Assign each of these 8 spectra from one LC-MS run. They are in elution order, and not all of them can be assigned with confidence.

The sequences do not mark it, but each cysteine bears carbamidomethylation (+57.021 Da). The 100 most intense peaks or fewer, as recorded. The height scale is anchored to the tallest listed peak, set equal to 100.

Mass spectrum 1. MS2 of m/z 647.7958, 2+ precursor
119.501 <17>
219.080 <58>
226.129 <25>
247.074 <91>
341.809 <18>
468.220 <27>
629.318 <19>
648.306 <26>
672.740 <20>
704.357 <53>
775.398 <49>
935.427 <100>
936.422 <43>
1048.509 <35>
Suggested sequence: DMICAGEKEGGK - probable, 90%
Modified residues: only the fixed ones
Calculated mass: 1293.5693 Da
Cleavages seen: 4 of 11
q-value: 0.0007
Annotated peaks: 935.427 is y9, 247.074 is b2, 219.080 is a2, 704.357 is y7, 775.398 is y8, 936.422 is y9 iso1, 1048.509 is y10, 468.220 is y9++, 629.318 is y6-H2O

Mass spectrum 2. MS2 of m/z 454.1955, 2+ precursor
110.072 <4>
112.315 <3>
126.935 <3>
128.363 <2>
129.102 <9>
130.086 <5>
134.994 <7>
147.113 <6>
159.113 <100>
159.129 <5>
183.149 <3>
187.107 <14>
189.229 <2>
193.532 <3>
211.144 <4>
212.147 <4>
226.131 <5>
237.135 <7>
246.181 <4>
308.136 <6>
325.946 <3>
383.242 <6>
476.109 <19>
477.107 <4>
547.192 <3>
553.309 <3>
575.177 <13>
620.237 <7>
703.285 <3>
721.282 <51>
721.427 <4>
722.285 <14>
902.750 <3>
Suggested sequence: EQECDVK - probable, 90%
Modified residues: only the fixed ones
Calculated mass: 906.3753 Da
Cleavages seen: 3 of 6
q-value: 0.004
Annotated peaks: 129.102 is y1-H2O, 147.113 is y1, 130.086 is y1-NH3, 246.181 is y2, 547.192 is b4

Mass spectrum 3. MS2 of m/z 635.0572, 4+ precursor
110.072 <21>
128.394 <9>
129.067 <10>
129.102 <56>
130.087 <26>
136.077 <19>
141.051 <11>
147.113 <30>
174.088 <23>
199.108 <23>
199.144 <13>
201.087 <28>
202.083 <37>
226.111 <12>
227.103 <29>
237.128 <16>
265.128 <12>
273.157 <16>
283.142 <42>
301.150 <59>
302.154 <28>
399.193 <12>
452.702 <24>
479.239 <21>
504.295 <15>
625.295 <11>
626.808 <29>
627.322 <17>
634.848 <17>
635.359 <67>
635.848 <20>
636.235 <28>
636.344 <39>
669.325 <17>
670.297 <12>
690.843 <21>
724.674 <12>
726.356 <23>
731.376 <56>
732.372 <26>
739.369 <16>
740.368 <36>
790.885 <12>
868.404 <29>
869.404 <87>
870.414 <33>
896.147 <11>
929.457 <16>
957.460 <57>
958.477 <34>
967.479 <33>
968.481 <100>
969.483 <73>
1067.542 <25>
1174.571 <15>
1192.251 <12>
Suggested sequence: AEVKKEDEPPEQAEPEPTEAWK - probable, 90%
Modified residues: none
Calculated mass: 2536.1969 Da
Cleavages seen: 9 of 21
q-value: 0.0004
Annotated peaks: 869.404 is y15++, 957.460 is y8, 731.376 is y6, 129.102 is y1-H2O, 147.113 is y1, 626.808 is b11++, 201.087 is b2, 130.087 is y1-NH3, 726.356 is b13++, 690.843 is b12++, 479.239 is y8++, 929.457 is b8, 790.885 is b14++

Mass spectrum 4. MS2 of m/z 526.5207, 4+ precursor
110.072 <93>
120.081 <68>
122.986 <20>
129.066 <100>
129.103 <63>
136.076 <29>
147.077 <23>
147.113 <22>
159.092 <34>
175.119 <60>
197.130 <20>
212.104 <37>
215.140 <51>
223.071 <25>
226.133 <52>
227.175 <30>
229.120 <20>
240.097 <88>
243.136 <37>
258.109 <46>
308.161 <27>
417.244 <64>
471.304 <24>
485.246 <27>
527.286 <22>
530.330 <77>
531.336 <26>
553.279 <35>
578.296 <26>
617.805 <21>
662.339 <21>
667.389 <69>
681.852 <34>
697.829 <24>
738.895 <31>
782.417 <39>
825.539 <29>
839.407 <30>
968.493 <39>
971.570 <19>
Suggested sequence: EQLEQLKEHWDHLLER - secure, 99%
Modified residues: none
Calculated mass: 2102.0545 Da
Cleavages seen: 11 of 15
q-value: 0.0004
Annotated peaks: 110.072 is immonium H, 240.097 is b2-H2O, 530.330 is y4, 667.389 is y5, 417.244 is y3, 175.119 is y1, 215.140 is internal LE-CO, 258.109 is b2, 968.493 is y7, 782.417 is y6, 243.136 is internal LE, 553.279 is y8++, 681.852 is y10++, 159.092 is immonium W, 227.175 is internal LL, 578.296 is y13+++, 531.336 is y4 iso1, 617.805 is y9++

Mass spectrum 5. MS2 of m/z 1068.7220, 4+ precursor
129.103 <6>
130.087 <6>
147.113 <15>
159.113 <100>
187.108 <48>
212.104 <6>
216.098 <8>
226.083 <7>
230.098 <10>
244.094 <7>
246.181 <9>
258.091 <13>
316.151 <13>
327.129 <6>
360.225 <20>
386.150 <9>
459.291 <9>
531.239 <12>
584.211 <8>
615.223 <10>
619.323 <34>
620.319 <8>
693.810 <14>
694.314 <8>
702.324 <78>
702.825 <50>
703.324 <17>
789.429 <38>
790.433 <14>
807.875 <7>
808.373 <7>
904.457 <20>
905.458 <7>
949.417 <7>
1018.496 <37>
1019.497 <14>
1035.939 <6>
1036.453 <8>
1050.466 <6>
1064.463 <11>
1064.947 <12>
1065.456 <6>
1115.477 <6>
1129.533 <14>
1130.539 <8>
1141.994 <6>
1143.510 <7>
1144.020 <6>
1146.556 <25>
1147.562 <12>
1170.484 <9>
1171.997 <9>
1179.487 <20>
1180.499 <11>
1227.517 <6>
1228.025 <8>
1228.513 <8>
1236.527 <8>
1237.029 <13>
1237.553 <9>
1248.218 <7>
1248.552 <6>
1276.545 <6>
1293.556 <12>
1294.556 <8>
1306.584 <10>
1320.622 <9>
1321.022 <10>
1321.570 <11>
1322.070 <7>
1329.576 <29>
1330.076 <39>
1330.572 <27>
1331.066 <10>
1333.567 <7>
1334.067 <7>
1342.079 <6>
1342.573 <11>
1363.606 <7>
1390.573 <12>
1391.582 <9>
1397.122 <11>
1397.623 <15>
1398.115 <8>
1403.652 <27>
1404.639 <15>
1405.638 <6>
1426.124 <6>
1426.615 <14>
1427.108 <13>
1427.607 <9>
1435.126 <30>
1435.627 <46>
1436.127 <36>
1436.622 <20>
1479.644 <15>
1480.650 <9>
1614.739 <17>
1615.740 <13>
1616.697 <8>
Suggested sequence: SVENTGPLEDHNWPQYFRDPCDPNPCQNDGICVNVK - secure, 99%
Modified residues: only the fixed ones
Calculated mass: 4270.8531 Da
Cleavages seen: 18 of 35
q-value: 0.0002
Annotated peaks: 159.113 is a2, 702.324 is y12++, 702.825 is y12++ iso1, 187.108 is b2, 1435.627 is b24++ iso1, 1330.076 is b22++ iso1, 789.429 is y7, 1018.496 is y9, 1436.127 is b24++ iso2, 619.323 is y5, 1435.126 is b24++, 1329.576 is b22++, 1403.652 is y12, 1330.572 is b22++ iso2, 1146.556 is y10, 360.225 is y3, 904.457 is y8, 1436.622 is b24++ iso3, 703.324 is y12++ iso2, 1614.739 is y14, 1397.623 is y23++ iso1, 1479.644 is b13, 147.113 is y1, 1019.497 is y9 iso1, 1426.615 is b24-NH3++, 790.433 is y7 iso1, 693.810 is y12-NH3++, 1129.533 is y10-NH3, 1427.108 is b24-NH3++ iso1, 258.091 is internal PC, 316.151 is b3, 1615.740 is y14 iso1, 1293.556 is b12, 531.239 is b5, 1147.562 is y10 iso1, 1064.463 is parent-NH3++++, 1397.122 is y23++, 615.223 is internal PCQND, 230.098 is internal PC-CO, 1331.066 is b22++ iso3, 1306.584 is y11, 386.150 is internal PCQ, 1427.607 is b24-NH3++ iso2, 459.291 is y4, 1480.650 is b13 iso1, 246.181 is y2, 694.314 is y12-NH3++ iso1, 216.098 is internal NT, 1398.115 is y23++ iso2, 1294.556 is b12 iso1, 1130.539 is y10-NH3 iso1, 584.211 is internal PCDPN, 244.094 is internal EN, 808.373 is y14++ iso1, 226.083 is internal EN-H2O, 905.458 is y8 iso1, 807.875 is y14++, 1143.510 is b19++, 1276.545 is b12-NH3, 327.129 is internal DPN, 212.104 is internal PN, 130.087 is y1-NH3, 1426.124 is b24-H2O++, 1144.020 is b19++ iso1, 129.103 is y1-H2O

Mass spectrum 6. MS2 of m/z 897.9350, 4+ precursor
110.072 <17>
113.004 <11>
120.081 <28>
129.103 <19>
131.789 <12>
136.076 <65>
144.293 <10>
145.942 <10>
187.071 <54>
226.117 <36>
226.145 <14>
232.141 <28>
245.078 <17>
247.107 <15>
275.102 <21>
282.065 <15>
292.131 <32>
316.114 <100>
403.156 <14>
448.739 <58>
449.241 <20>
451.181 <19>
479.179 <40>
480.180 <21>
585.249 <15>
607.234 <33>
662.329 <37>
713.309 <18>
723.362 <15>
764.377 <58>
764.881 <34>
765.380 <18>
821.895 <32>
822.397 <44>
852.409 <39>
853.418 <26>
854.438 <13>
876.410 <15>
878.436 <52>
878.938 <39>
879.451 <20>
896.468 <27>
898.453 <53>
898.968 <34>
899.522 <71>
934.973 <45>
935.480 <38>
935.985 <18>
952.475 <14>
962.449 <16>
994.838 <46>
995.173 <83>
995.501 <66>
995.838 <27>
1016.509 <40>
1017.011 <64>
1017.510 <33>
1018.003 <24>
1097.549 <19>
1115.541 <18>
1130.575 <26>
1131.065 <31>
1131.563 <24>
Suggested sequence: ADEYQPPDGGSLVEVYLLDTSIQSDHREIEGR - probable, 90%
Modified residues: none
Calculated mass: 3587.7016 Da
Cleavages seen: 12 of 31
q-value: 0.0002
Annotated peaks: 316.114 is b3, 995.173 is y27+++ iso1, 995.501 is y27+++ iso2, 136.076 is immonium Y, 1017.011 is y17++ iso1, 764.377 is y13++, 448.739 is y7++, 187.071 is b2, 878.436 is y15++, 994.838 is y27+++, 934.973 is y16++, 822.397 is y14++ iso1, 479.179 is b4, 1016.509 is y17++, 878.938 is y15++ iso1, 935.480 is y16++ iso1, 764.881 is y13++ iso1, 607.234 is b5, 1017.510 is y17++ iso2, 821.895 is y14++, 292.131 is internal YQ, 232.141 is y2, 995.838 is y27+++ iso3, 1130.575 is y19++, 1018.003 is y17++ iso3, 480.180 is b4 iso1, 449.241 is y7++ iso1, 451.181 is a4, 765.380 is y13++ iso2, 935.985 is y16++ iso2, 245.078 is internal DE, 110.072 is immonium H

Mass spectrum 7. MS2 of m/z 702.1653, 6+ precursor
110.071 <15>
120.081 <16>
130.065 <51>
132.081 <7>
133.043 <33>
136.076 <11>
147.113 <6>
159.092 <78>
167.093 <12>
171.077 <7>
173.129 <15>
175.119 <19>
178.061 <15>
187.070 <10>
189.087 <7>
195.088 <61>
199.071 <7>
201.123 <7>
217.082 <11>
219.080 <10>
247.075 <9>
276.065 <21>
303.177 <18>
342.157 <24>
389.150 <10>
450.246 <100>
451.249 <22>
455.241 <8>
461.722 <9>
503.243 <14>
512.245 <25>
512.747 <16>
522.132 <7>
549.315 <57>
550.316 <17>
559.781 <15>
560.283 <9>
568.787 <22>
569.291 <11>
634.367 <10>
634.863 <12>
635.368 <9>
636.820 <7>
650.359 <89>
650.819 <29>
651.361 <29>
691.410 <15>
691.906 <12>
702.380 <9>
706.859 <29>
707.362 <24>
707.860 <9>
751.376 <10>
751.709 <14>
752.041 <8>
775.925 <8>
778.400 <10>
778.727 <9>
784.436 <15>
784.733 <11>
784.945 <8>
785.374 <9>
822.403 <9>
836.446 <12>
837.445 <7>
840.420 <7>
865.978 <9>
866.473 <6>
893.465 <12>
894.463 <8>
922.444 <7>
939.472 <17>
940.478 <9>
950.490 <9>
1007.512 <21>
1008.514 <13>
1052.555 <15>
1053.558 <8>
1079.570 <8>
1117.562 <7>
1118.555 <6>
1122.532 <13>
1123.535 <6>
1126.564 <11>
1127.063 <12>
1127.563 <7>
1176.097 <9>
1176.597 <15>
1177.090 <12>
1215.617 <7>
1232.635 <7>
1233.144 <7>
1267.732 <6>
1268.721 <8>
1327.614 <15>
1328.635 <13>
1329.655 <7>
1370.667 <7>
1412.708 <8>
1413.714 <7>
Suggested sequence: GHFLSGWHTIYLPDCRPLTVLCDMDTDGGGWTVFQR - secure, 99%
Modified residues: only the fixed ones
Calculated mass: 4206.9503 Da
Cleavages seen: 21 of 35
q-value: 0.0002
Annotated peaks: 450.246 is y3, 650.359 is y5, 159.092 is immonium W, 195.088 is b2, 549.315 is y4, 133.043 is immonium C(cam), 706.859 is b12++, 651.361 is y5 iso1, 512.245 is b9++, 342.157 is b3, 707.362 is b12++ iso1, 451.249 is y3 iso1, 568.787 is b10++, 276.065 is internal DC, 1007.512 is y9, 175.119 is y1, 303.177 is y2, 550.316 is y4 iso1, 512.747 is b9++ iso1, 120.081 is immonium F, 559.781 is b10-H2O++, 1176.597 is b20++ iso1, 173.129 is internal LS-CO, 110.071 is immonium H, 751.709 is b19+++ iso1, 503.243 is b9-H2O++, 1008.514 is y9 iso1, 1122.532 is y10, 1127.063 is b19++ iso1, 1177.090 is b20++ iso2, 893.465 is y7, 167.093 is a2, 836.446 is y6, 217.082 is internal DT, 1126.564 is b19++, 136.076 is immonium Y, 569.291 is b10++ iso1, 389.150 is internal LCD, 751.376 is b19+++, 219.080 is internal DM-CO, 560.283 is b10-H2O++ iso1, 461.722 is b8++, 950.490 is y8, 707.860 is b12++ iso2, 1176.097 is b20++, 247.075 is internal DM, 785.374 is b7, 894.463 is y7 iso1, 1412.708 is b12, 752.041 is b19+++ iso2, 455.241 is b4, 1127.563 is b19++ iso2, 1117.562 is b19-H2O++, 201.123 is internal LS, 189.087 is internal DT-CO, 922.444 is b8, 1413.714 is b12 iso1, 837.445 is y6 iso1, 199.071 is internal DT-H2O, 1232.635 is b21++, 1233.144 is b21++ iso1, 522.132 is internal CDMD, 1123.535 is y10 iso1

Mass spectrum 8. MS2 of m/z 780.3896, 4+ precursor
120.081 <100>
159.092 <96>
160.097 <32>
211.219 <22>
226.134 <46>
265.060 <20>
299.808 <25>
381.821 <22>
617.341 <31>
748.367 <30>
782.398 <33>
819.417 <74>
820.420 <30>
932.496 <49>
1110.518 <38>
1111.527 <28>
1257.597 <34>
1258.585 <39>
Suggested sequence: FNTSIRDFEFWLSEAETLLAMKDQAR - uncertain, 60%
Annotated peaks: 120.081 is immonium F, 159.092 is immonium W, 819.417 is y7, 932.496 is y8, 1110.518 is b9, 1257.597 is b10, 617.341 is y5, 748.367 is y6, 820.420 is y7 iso1, 1111.527 is b9 iso1

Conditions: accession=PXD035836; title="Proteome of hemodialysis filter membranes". The sample was taken from Homo sapiens. Experimental condition: material: hemodialysis membrane eluate; clinical group: end stage renal disease; treatment: hemodialysis; extract: chaotropic buffer elution; time: day 5; method: Orbitrap Exploris 480 with FAIMS. Digestion: trypsin. Fragmentation type: HCD.